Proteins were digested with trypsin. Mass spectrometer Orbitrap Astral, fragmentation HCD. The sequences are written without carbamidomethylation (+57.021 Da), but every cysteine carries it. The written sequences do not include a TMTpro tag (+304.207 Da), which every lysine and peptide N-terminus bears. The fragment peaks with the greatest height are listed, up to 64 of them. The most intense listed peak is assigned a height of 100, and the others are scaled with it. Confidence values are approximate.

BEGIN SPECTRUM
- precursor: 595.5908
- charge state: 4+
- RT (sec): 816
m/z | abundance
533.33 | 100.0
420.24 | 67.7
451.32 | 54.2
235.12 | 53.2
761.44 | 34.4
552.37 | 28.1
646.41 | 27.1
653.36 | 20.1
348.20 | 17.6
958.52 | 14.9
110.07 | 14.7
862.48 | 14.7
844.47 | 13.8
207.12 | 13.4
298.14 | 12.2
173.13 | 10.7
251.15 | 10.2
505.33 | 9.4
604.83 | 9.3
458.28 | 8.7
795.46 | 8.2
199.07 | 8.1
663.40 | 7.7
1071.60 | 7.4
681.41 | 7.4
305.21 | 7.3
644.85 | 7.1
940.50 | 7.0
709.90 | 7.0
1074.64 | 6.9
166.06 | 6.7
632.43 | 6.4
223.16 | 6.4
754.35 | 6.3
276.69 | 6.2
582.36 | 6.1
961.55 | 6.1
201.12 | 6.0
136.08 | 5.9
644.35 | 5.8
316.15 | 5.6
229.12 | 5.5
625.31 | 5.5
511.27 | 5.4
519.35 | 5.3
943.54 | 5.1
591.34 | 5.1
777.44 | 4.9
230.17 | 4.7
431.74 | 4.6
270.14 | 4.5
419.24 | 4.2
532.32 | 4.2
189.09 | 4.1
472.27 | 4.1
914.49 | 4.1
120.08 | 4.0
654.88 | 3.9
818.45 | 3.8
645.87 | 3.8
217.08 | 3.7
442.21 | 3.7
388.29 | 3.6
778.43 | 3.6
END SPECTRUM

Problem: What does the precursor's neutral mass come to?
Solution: 2378.334 Da, the result of (m/z minus 1.00728) times 4.

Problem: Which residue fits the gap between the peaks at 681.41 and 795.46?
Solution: Here the gap is 114.05, a match for asparagine (N) with its residue mass of 114.04.

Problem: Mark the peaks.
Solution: y(1) +K = 451.32, y(2) +T = 552.37, y(2)^2+ = 276.69, y(3) +E = 681.41, y(4) +N = 795.46, y(5) +Y = 958.52, y(6) +L = 1071.60, y(7)^2+ +H = 604.83, y(8)^2+ +P = 653.36, y(9)^2+ +L = 709.90, b(1) +D = 420.24, b(2) +L = 533.33, b(3) +L = 646.41, b(4) +D = 761.44, b(5) +T = 862.48, b(6) +V = 961.55, b(7) +L = 1074.64, b(9)^2+ +PH = 654.88, b(13)^2+ = 914.49, y(3)-H2O = 663.40, y(4)-H2O = 777.44, y(4)-NH3 = 778.43, y(5)-H2O = 940.50, y(8)-H2O^2+ = 644.35, y(8)-NH3^2+ = 644.85, b(5)-H2O = 844.47, b(6)-H2O = 943.54, b(9)-H2O^2+ = 645.87, a(2) = 505.33, p-NH3^4+ = 591.34, int TV-CO = 173.13, int DT-CO = 189.09, int DT-H2O = 199.07, int TV = 201.12, int PH-CO = 207.12, int DT = 217.08, int HL-CO = 223.16, int LD = 229.12, int PH = 235.12, int HL = 251.15, int DTV-H2O = 298.14, int DTV = 316.15, int LPH = 348.20, int PHLY = 511.27, int PHLYN = 625.31, int PHLYNE = 754.35, imm(H) = 110.07, imm(Y) = 136.08, cleaved tag = 305.21

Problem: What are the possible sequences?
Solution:
- DLLDTVLPHLYNETK: firm, 99%

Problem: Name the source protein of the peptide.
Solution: Cullin-associated NEDD8-dissociated protein 1 (CAND1, Q86VP6), residues 1043 to 1057.

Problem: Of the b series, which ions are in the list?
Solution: b1, b2, b3, b4, b5, b6, b7, b9 and b13.

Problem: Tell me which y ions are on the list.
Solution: y1, y2, y3, y4, y5, y6, y7, y8 and y9.

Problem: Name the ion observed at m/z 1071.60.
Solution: m/z 1071.60: y(6), the last 6 residues (LYNETK), charge 1+.